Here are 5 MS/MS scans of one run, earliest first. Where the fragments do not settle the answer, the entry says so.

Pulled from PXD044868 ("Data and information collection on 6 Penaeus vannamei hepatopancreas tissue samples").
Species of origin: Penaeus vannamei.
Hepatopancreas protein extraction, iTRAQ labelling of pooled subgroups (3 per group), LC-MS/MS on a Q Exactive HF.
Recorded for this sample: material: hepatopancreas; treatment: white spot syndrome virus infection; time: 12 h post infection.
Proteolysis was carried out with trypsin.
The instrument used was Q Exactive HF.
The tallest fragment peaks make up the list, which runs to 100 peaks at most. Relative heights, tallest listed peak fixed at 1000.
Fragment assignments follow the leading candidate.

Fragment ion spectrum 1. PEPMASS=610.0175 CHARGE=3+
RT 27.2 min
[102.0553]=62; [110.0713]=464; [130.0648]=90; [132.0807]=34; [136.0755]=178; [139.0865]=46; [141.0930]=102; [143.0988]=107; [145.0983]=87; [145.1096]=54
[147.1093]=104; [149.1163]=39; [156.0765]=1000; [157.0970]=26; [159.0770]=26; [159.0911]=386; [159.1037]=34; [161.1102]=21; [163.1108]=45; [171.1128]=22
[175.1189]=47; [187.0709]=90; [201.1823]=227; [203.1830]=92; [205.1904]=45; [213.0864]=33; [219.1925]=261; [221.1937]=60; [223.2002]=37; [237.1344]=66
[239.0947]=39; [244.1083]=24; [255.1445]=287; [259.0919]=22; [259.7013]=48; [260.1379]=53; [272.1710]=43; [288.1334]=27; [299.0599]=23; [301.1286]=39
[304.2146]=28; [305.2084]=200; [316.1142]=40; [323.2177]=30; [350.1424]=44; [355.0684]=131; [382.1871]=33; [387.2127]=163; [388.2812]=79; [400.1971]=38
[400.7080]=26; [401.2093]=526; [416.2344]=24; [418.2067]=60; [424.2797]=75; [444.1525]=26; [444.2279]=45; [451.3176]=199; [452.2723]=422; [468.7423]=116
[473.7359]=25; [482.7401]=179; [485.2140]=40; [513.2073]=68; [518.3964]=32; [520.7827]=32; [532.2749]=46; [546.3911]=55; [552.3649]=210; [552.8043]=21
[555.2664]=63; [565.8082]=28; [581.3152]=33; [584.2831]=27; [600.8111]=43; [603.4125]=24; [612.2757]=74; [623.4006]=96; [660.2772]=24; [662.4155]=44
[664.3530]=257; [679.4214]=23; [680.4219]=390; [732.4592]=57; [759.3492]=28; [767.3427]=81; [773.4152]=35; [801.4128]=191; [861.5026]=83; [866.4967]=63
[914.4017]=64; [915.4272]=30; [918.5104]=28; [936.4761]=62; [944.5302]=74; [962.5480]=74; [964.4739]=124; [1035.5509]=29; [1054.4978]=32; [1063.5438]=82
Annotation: y1 at 451.3176, y2 at 552.3649, y3 at 623.4006, y4 at 680.4219, y5 at 866.4967, b2 at 546.3911, b3 at 603.4125, b4 at 732.4592, b5 at 861.5026, b6 at 962.5480, y4-H2O at 662.4155, b6-H2O at 944.5302, b7-H2O(2+) at 565.8082, a2 at 518.3964, Imm-E at 102.0553, Imm-W at 159.0911
Sequences that fit:
#1 K[iTRAQ8plex]IGEETWGATK[iTRAQ8plex] | almost certain, 98%
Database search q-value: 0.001

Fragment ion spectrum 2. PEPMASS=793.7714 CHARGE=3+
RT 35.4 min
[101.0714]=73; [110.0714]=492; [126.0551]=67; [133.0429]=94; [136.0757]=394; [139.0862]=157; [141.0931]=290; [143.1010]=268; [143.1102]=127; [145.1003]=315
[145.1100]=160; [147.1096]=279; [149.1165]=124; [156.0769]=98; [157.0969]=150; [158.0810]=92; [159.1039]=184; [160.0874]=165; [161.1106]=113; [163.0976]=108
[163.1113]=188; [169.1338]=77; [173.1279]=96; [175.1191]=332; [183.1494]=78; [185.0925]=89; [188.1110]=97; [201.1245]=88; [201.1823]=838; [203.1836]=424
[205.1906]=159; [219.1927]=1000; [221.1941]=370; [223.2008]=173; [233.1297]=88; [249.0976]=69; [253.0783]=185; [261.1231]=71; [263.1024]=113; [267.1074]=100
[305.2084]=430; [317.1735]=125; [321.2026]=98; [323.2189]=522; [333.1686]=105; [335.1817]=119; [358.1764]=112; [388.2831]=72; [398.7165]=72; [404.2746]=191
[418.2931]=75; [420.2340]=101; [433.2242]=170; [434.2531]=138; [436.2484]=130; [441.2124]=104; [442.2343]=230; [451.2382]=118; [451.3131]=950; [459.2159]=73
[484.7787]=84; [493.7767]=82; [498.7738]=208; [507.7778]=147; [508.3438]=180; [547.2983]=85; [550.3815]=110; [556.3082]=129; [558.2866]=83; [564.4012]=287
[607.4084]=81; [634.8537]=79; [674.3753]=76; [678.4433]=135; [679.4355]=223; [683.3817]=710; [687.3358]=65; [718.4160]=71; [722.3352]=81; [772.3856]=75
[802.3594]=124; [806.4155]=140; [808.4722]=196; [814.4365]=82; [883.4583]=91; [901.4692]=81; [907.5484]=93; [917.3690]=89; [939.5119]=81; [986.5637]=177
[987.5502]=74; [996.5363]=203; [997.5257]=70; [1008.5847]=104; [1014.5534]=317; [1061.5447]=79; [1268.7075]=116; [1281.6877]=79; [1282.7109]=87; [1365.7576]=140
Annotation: y1 at 451.3131, y2 at 564.4012, y3 at 679.4355, y4 at 808.4722, y5 at 907.5484, y6 at 1008.5847, y8 at 1268.7075, y8(2+) at 634.8537, y9 at 1365.7576, y9(2+) at 683.3817, b2 at 267.1074, b4 at 814.4365, b5 at 901.4692, b5(2+) at 451.2382, b6 at 1014.5534, b6(2+) at 507.7778, b7(2+) at 556.3082, y9-H2O(2+) at 674.3753, b2-H2O at 249.0976, b4-H2O(2+) at 398.7165, b5-H2O at 883.4583, b5-H2O(2+) at 442.2343, b6-H2O at 996.5363, b6-NH3 at 997.5257, b6-H2O(2+) at 498.7738, b7-H2O(2+) at 547.2983, a6 at 986.5637, internal PPY at 358.1764, internal PPYTVE at 687.3358, Imm-H at 110.0714, Imm-Y at 136.0757
Sequences that fit:
#1 EHK[iTRAQ8plex]DSLPPYTVEDLK[iTRAQ8plex] | almost certain, 99%
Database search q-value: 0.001

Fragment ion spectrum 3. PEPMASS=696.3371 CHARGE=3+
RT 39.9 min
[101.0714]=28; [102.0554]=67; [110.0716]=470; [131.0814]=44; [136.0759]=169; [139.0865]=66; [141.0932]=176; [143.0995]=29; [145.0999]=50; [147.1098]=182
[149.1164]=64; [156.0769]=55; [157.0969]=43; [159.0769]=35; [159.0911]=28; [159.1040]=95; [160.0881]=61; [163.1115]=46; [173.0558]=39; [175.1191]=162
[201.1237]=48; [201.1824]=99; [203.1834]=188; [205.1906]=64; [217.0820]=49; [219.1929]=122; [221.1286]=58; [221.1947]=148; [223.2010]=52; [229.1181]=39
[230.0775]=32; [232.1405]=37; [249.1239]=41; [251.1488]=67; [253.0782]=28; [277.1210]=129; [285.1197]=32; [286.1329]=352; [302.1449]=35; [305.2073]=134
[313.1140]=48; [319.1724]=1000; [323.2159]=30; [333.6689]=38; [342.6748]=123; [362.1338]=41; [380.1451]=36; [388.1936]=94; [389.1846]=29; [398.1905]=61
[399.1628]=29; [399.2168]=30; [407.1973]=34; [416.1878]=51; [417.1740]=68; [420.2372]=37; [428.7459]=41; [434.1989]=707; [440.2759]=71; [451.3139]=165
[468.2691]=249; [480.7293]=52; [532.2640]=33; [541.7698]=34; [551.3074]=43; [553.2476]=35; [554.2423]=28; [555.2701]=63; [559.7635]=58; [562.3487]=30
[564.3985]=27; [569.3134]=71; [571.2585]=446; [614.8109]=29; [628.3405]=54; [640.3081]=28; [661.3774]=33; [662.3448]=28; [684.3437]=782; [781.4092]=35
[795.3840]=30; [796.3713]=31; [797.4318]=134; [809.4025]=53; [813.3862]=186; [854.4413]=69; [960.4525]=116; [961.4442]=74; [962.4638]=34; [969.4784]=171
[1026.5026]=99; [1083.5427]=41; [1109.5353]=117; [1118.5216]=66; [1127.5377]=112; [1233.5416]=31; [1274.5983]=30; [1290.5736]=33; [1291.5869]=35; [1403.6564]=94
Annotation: y1 at 175.1191, y2 at 232.1405, y3 at 319.1724, y3(2+) at 160.0881, y4 at 434.1989, y5 at 571.2585, y5(2+) at 286.1329, y6(2+) at 342.6748, y7 at 813.3862, y7(2+) at 407.1973, y8 at 960.4525, y8(2+) at 480.7293, y10 at 1118.5216, y10(2+) at 559.7635, y11 at 1233.5416, y12 at 1290.5736, b1 at 468.2691, b2 at 569.3134, b3 at 684.3437, b4 at 797.4318, b5 at 854.4413, b6 at 969.4784, b7 at 1026.5026, b8 at 1127.5377, b9 at 1274.5983, b10 at 1403.6564, y3-NH3 at 302.1449, y4-H2O at 416.1878, y4-NH3 at 417.1740, y5-H2O at 553.2476, y6-H2O(2+) at 333.6689, y7-H2O at 795.3840, y7-NH3 at 796.3713, y7-H2O(2+) at 398.1905, b2-H2O at 551.3074, b8-H2O at 1109.5353, a1 at 440.2759, internal GT-CO at 131.0814, internal GT at 159.0769, internal GD at 173.0558, internal DL-CO at 201.1237, internal TD at 217.0820, internal TF-CO at 221.1286, internal DL at 229.1181, internal GDG at 230.0775, internal TF at 249.1239, internal LH at 251.1488, Imm-E at 102.0554, Imm-H at 110.0716, Imm-Y at 136.0759, y12 13C at 1291.5869
Sequences that fit:
#1 [iTRAQ8plex]-YTDLGDGTFELHN[Deamidated]SGR | almost certain, 99%
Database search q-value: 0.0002 | From protein: Lipocalin/cytosolic fatty-acid binding domain-containing protein (C7M84_008704, A0A3R7QN91)

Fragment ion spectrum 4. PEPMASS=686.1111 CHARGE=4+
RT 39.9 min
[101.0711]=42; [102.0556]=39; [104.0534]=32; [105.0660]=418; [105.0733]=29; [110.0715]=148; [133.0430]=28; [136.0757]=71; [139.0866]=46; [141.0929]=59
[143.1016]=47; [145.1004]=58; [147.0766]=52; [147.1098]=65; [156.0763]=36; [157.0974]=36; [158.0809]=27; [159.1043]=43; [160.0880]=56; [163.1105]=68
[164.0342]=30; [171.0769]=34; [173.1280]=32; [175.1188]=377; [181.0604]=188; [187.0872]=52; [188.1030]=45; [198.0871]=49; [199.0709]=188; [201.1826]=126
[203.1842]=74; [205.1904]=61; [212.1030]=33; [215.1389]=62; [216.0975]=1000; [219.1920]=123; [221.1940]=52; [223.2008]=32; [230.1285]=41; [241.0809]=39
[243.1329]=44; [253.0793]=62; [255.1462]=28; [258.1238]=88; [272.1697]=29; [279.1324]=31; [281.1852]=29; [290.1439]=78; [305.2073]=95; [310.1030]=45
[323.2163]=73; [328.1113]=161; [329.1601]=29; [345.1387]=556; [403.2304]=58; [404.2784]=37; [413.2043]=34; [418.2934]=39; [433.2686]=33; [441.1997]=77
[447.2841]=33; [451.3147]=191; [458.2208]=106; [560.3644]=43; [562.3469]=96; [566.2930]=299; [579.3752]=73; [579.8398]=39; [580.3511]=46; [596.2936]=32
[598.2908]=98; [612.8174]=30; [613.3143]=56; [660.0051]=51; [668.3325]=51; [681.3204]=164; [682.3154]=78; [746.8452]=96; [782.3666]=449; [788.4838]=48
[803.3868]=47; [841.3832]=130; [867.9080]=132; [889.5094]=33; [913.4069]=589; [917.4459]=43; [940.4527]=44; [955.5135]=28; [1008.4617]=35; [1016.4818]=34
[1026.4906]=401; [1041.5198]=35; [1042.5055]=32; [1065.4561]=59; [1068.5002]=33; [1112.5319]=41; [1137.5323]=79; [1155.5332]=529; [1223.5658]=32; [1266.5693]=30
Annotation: y1 at 451.3147, y2 at 579.3752, b1 at 433.2686, b2 at 580.3511, b9(2+) at 682.3154, b10(2+) at 746.8452, b11(2+) at 803.3868, b12(2+) at 867.9080, b13(2+) at 917.4459, y2-NH3 at 562.3469, b15-H2O(2+) at 1016.4818, b17-NH3(2+) at 1137.5323, Imm-Q at 101.0711, Imm-E at 102.0556, Imm-H at 110.0715
Sequences that fit:
#1 [iTRAQ8plex]-QFEN[Deamidated]DLSSHELEVESIQK[iTRAQ8plex] | about even, 40%

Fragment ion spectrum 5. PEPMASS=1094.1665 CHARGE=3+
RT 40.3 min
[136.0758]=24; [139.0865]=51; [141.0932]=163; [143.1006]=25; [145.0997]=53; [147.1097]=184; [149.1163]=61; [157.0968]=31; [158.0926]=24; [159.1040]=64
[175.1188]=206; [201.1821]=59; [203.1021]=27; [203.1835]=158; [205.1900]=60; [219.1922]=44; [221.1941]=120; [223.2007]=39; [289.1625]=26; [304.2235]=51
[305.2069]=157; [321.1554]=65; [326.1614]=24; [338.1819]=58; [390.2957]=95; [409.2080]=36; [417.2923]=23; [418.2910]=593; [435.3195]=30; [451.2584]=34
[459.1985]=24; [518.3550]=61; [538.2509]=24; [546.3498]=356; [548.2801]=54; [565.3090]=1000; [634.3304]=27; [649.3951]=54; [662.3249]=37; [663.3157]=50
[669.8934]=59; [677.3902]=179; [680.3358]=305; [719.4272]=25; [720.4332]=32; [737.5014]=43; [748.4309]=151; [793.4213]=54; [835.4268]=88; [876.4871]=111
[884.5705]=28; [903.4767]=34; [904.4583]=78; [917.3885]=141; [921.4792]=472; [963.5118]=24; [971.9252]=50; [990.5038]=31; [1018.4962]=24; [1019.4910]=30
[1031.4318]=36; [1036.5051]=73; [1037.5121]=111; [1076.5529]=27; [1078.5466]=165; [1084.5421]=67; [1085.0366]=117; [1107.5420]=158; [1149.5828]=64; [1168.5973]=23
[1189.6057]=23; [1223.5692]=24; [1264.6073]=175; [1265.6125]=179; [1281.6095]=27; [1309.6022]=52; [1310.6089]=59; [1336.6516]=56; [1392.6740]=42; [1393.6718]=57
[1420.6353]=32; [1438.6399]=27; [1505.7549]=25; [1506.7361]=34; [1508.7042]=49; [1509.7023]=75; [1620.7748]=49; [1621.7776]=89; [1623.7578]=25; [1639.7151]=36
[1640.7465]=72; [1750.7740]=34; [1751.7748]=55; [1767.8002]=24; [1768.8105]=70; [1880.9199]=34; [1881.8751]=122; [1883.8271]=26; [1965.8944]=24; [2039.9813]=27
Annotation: y1 at 175.1188, y3 at 289.1625, y9 at 917.3885, y9(2+) at 459.1985, y10 at 1031.4318, y18(2+) at 971.9252, b4 at 835.4268, b9 at 1336.6516, y1-NH3 at 158.0926
Sequences that fit:
#1 [iTRAQ8plex]-LC[Carbamidomethyl]EQPGSLM[Oxidation]PPVDEC[Carbamidomethyl]TLNPGQC[Carbamidomethyl]GEGGR picked at isotope +2 | about even, 55%
#2 [iTRAQ8plex]-LC[Carbamidomethyl]EQP[Oxidation]GSLMPPVDEC[Carbamidomethyl]TLNPGQC[Carbamidomethyl]GEGGR picked at isotope +2 | less likely, 30%
Positional isomers that this scan does not fully resolve.
From protein: Putative fibrillin-2-like (C7M84_002386, A0A3R7PW33)